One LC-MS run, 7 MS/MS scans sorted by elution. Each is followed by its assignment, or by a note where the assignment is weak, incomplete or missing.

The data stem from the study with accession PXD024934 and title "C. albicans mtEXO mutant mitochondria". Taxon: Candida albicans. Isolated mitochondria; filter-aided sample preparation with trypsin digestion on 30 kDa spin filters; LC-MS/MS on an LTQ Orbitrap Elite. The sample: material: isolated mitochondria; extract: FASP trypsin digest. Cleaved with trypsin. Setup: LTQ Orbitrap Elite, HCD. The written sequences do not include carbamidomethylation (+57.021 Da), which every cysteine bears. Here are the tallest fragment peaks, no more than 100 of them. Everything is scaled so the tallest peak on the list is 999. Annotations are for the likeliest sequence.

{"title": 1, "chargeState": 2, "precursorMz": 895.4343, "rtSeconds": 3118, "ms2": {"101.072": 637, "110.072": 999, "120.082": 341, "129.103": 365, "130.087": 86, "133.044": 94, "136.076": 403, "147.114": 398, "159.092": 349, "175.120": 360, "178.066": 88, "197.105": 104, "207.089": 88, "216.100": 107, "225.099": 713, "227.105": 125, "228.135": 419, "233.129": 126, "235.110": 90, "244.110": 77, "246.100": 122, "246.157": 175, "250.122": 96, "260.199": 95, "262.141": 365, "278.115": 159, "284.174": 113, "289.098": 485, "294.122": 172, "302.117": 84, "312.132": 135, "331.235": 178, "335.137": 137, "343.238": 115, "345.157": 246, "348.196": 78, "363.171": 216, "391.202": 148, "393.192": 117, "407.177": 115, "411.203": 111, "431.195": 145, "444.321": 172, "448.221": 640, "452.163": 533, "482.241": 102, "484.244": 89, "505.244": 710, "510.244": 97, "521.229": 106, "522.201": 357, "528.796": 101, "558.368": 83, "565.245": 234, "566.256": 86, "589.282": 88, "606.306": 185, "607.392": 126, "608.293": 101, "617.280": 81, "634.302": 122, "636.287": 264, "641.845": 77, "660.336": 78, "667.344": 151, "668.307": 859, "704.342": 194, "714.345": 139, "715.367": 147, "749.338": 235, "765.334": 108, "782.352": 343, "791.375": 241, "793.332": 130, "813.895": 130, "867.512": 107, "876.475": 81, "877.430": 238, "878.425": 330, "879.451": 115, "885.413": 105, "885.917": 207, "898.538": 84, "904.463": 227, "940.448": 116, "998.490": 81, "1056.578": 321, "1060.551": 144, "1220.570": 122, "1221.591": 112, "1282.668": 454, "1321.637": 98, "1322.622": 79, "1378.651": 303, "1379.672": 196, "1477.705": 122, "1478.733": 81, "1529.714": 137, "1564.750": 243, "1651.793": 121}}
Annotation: 175.12: y1, 246.16: y2, 704.34: y6, 791.38: y7, 904.46: y8, 1060.55: y10, 1220.57: y11, 1321.64: y12, 1378.65: y13, 1477.71: y14, 1564.75: y15, 1651.79: y16, 225.10: b2, 312.13: b3, 411.20: b4, 998.49: b10, 589.28: y5-H2O, 207.09: b2-H2O, 294.12: b3-H2O, 393.19: b4-H2O, 197.11: a2, 885.92: precursor-H2O++, 110.07: imm(H), 133.04: imm(C(cam))
Leading candidate: HSSVGTCGVISPTMEAR picked at isotope +1
Est. probability: 0.90
Lower-ranked matches: none
Chemical formula: C72H121N23O26S2
Bonds covered: 12 of 16
Protein match: Faa2-3p (FAA2-3, A0A1D8PRJ9)

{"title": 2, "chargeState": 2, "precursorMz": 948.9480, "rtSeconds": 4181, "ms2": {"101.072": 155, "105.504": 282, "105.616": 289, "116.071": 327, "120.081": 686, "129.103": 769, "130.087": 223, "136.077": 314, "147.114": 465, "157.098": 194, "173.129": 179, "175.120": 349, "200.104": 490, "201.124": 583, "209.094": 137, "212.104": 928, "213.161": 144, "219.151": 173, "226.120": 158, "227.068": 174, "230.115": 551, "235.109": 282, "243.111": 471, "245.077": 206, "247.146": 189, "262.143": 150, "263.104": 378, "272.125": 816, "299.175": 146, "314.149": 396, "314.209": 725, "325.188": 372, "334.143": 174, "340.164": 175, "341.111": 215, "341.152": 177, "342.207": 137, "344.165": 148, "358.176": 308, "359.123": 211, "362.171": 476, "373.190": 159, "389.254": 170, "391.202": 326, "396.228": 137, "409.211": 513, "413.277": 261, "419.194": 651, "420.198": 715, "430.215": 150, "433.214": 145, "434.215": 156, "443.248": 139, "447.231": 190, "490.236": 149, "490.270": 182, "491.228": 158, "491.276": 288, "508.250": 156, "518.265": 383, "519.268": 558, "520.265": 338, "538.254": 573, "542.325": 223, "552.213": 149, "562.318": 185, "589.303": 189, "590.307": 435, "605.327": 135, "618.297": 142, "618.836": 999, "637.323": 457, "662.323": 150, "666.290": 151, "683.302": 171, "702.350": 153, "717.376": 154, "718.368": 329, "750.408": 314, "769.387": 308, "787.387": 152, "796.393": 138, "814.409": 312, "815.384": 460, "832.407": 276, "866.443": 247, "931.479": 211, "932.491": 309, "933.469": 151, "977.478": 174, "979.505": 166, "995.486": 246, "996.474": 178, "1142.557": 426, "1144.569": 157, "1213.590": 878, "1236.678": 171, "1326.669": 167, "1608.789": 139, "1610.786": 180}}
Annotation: 147.11: y1, 389.25: y3, 605.33: y5, 866.44: y7, 995.49: y8, 1142.56: y9, 1213.59: y10, 1326.67: y11, 769.39: y13++, 245.08: b2, 359.12: b3, 683.30: b6, 129.10: y1-H2O, 130.09: y1-NH3, 702.35: y6-NH3, 977.48: y8-H2O, 227.07: b2-H2O, 341.11: b3-H2O, 552.21: b5-H2O, 120.08: imm(F)
Leading candidate: EDNPNIAFEFNSENKK picked at isotope +1
Est. probability: 0.99
Lower-ranked matches: none
Chemical formula: C82H122N22O30
Bonds covered: 10 of 15
Protein match: Uncharacterized protein (CAALFM_C200400CA, A0A1D8PG37)

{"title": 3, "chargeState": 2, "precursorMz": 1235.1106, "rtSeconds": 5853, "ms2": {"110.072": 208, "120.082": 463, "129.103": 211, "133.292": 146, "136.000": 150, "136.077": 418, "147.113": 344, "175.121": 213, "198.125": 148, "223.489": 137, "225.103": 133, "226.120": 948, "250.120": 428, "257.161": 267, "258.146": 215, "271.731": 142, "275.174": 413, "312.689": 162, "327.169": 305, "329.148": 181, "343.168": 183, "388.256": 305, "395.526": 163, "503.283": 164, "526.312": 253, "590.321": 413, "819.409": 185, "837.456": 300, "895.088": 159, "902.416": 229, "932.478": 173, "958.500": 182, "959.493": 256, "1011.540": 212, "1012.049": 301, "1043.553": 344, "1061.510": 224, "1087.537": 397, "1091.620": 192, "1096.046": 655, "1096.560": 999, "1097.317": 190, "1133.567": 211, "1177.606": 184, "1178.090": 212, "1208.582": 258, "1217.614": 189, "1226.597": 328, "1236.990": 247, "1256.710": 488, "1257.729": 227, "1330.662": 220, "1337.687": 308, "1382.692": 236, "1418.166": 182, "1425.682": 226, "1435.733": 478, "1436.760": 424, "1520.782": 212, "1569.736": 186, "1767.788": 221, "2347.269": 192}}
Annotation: 147.11: y1, 275.17: y2, 388.26: y3, 503.28: y4, 590.32: y5, 932.48: y8, 1061.51: y9, 1208.58: y10, 1520.78: y13, 1096.05: y19++, 129.10: y1-H2O, 257.16: y2-H2O, 258.15: y2-NH3, 1087.54: y19-NH3++, 250.12: a2, 327.17: int(PQT), 120.08: imm(F), 136.08: imm(Y)
Leading candidate: NYPQTTNEAIKFENDISDIQK picked at isotope +1
Est. probability: 0.98
Lower-ranked matches: none
Chemical formula: C107H166N28O39
Bonds covered: 10 of 20
Protein match: Altered inheritance of mitochondria protein 36, mitochondrial (AIM36, Q5ALN1)

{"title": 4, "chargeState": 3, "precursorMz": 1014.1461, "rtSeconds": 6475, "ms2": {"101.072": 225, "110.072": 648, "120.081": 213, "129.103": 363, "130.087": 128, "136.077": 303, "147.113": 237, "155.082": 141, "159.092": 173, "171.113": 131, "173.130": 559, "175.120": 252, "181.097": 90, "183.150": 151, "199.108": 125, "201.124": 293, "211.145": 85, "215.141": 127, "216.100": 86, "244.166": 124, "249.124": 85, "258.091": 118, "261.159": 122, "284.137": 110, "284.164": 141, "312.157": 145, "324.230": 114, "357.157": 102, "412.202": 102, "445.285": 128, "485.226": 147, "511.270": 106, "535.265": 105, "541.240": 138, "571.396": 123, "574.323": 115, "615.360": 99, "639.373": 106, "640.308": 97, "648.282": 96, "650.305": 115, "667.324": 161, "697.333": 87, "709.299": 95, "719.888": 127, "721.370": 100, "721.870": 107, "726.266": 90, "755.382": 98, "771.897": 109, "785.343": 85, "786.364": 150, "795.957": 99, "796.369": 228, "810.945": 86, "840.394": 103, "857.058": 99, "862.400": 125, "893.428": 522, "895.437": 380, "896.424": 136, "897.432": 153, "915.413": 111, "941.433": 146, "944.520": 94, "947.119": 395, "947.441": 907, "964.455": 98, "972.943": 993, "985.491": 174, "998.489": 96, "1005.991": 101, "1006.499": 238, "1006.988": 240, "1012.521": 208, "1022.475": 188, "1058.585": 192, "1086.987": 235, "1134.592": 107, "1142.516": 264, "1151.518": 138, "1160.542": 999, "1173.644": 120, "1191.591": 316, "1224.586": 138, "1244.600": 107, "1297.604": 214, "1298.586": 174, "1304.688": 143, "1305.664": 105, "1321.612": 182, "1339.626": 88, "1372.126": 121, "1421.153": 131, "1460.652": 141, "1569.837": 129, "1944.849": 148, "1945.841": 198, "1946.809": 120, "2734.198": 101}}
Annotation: 175.12: y1, 535.27: y4, 1160.54: y10, 1297.60: y11, 1460.65: y12, 1944.85: y16, 972.94: y16++, 1022.48: y17++, 1086.99: y18++, 1151.52: y19++, 1321.61: y22++, 1372.13: y23++, 201.12: b2, 1142.52: y10-H2O, 640.31: y11-H2O++, 786.36: y13-NH3++, 915.41: y15-H2O++, 721.37: b7-H2O, 173.13: a2, 648.28: int(PCVQY), 785.34: int(PCVQYH), 101.07: imm(Q), 110.07: imm(H), 136.08: imm(Y), 159.09: imm(W), 1945.84: y16 M+1
Leading candidate: TVPTGPWQ[+0.9840]EVPCVQYHPDLNGETQMR
Est. probability: 0.75
Lower-ranked matches: TVPTGPWQEVPCVQYHPDLNGETQMR picked at isotope +1 (0.15)
Either deamidation, or the instrument picked a heavier isotope.
Protein match: Amine oxidase (AMO2, Q59KV5)

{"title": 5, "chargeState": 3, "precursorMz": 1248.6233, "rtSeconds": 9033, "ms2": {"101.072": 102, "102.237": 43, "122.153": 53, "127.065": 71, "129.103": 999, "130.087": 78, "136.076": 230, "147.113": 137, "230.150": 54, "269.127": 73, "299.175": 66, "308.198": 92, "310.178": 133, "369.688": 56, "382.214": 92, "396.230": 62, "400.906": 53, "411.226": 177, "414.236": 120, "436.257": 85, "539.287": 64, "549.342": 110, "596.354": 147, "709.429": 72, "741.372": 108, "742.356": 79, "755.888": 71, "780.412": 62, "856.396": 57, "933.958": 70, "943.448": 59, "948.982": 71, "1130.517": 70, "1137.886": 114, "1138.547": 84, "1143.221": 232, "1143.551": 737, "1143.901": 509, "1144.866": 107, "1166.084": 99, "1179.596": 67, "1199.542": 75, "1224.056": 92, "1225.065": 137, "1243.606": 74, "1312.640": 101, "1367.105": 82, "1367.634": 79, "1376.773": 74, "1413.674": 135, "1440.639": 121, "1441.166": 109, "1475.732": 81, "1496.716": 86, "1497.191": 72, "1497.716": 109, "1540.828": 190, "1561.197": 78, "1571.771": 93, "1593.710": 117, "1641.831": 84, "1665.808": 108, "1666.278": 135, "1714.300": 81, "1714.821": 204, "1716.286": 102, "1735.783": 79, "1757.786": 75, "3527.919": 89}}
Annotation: 147.11: y1, 310.18: y2, 411.23: y3, 539.29: y4, 741.37: y6, 856.40: y7, 1199.54: y10, 1312.64: y11, 1413.67: y12, 1496.72: y27++, 1665.81: y30++, 1143.22: y31+++, 414.24: b4, 948.98: b18++, 1166.08: b22++, 129.10: y1-H2O, 130.09: y1-NH3, 299.18: b3-H2O, 396.23: b4-H2O, 308.20: int(PPI), 436.26: int(PPIQ), 549.34: int(PPIQL), 101.07: imm(Q), 136.08: imm(Y), 1143.55: y31+++ M+1
Leading candidate: STKPPIQLFGIDGTYANALYSATIQQSDMAQTYK with a sodium ion in place of a proton (+21.982 Da); the site is not settled
Est. probability: 0.40
Lower-ranked matches: another sequence or form (0.60)

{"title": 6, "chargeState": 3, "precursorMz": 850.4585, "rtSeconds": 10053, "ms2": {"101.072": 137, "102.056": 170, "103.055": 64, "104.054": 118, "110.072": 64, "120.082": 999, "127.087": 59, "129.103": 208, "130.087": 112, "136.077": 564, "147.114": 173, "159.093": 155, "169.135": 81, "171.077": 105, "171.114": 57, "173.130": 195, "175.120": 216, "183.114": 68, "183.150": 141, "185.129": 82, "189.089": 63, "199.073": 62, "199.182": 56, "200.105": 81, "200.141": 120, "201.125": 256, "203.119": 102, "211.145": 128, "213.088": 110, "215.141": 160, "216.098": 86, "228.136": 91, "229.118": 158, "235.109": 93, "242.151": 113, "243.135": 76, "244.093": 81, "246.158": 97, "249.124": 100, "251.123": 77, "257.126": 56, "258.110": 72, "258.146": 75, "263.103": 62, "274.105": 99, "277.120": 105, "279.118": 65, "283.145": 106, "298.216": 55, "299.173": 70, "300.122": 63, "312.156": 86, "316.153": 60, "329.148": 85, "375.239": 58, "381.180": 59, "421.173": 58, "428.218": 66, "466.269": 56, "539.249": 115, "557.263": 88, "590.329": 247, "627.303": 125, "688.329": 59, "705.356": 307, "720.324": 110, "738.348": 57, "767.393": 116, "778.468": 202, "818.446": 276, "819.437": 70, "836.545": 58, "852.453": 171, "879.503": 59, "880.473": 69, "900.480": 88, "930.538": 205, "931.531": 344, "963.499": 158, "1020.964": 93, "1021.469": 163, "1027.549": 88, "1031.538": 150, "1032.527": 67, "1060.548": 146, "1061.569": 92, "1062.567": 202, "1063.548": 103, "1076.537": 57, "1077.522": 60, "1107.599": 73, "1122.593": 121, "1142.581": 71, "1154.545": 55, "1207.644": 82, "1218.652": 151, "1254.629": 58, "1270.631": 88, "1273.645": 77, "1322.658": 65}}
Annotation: 147.11: y1, 930.54: y8, 900.48: b8, 1031.54: b9, 1273.65: b11, 963.50: b17++, 129.10: y1-H2O, 130.09: y1-NH3, 200.14: y2-H2O, 201.13: y2-NH3, 102.06: imm(E), 104.05: imm(M), 136.08: imm(Y)
Leading candidate: KLNSLNTEMIELMTPPILEYAK picked at isotope +1
Est. probability: 0.50
Lower-ranked matches: another sequence or form (0.50)

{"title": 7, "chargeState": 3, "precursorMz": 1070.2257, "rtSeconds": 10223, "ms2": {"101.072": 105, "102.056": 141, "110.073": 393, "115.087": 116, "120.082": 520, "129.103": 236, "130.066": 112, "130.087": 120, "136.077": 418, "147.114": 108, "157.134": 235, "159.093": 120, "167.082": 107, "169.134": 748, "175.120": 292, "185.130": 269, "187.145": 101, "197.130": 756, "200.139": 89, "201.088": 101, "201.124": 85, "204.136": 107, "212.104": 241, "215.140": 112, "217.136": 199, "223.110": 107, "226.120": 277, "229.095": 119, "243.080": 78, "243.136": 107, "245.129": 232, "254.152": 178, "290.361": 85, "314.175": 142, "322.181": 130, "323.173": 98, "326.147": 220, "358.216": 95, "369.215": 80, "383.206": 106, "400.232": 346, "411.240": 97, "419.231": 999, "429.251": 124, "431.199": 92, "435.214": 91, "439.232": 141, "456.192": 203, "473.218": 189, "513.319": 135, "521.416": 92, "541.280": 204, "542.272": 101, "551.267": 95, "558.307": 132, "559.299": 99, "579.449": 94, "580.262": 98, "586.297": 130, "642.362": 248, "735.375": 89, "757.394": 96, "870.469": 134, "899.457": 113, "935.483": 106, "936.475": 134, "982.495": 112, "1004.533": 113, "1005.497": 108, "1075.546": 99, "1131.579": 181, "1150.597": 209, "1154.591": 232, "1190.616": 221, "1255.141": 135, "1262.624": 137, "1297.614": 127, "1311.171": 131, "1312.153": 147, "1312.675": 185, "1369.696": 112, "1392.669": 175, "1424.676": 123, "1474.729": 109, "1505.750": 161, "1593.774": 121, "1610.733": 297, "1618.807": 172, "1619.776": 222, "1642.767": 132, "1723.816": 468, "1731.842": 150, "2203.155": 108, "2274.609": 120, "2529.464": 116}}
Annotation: 175.12: y1, 400.23: y3, 513.32: y4, 642.36: y5, 757.39: y6, 870.47: y7, 1131.58: y9, 1262.62: y10, 1618.81: y13, 1731.84: y14, 1154.59: y19++, 1311.17: y22++, 245.13: b2, 473.22: b4, 586.30: b5, 899.46: b8, 383.21: y3-NH3, 456.19: b4-NH3, 217.14: a2, 558.31: a5, 326.15: int(PNN), 439.23: int(PNNL), 101.07: imm(Q), 102.06: imm(E), 110.07: imm(H), 120.08: imm(F)
Leading candidate: FPNNLLEAPQLTHLNLEMNFLDEIPQR picked at isotope +2
Est. probability: 0.98
Lower-ranked matches: none
Chemical formula: C144H224N38O43S
Bonds covered: 14 of 26
Protein match: Adenylate cyclase (CYR1, A0A1D8PR83)